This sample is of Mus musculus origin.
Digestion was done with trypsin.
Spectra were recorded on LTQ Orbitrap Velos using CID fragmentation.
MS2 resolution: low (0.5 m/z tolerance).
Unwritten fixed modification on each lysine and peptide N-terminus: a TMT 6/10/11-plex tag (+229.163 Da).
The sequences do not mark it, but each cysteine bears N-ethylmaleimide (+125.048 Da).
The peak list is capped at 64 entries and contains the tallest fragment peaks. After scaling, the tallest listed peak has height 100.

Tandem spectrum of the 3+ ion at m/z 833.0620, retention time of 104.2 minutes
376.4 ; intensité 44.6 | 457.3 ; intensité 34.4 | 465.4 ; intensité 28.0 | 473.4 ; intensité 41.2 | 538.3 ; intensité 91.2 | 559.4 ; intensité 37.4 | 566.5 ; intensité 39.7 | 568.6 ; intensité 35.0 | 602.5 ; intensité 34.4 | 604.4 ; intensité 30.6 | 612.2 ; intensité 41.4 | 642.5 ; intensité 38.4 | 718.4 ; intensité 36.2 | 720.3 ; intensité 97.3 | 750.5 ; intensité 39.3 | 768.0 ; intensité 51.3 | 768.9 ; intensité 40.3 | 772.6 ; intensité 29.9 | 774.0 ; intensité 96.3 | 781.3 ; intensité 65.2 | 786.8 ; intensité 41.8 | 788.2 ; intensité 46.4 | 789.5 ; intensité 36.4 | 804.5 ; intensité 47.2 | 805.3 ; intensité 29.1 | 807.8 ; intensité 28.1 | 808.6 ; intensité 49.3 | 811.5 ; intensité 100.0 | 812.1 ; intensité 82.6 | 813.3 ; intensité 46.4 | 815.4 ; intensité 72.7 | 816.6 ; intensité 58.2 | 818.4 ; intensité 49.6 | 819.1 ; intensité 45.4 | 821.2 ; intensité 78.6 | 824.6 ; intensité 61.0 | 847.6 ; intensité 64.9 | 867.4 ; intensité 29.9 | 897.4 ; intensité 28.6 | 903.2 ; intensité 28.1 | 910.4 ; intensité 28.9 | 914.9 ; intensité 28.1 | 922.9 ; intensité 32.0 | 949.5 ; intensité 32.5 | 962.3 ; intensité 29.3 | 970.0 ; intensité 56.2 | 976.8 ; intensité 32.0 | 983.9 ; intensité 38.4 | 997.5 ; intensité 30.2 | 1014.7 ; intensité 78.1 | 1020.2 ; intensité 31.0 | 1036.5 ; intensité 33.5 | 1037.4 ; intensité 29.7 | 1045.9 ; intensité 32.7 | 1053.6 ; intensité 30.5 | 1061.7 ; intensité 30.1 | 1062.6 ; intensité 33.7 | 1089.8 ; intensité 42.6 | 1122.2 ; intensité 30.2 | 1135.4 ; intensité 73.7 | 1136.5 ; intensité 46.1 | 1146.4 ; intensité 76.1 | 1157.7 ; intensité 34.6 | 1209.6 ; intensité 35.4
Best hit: STGCDFAVSPNLM[+15.9949]PMQQIST
Confidence in the match: 60%
Measured neutral mass: 2496.164 Da
Ions assigned: 774.0 is b12^2+; 1146.4 is b18^2+; 847.6 is b13^2+; 818.4 is b5; 804.5 is y7; 1089.8 is b17^2+; 1036.5 is b7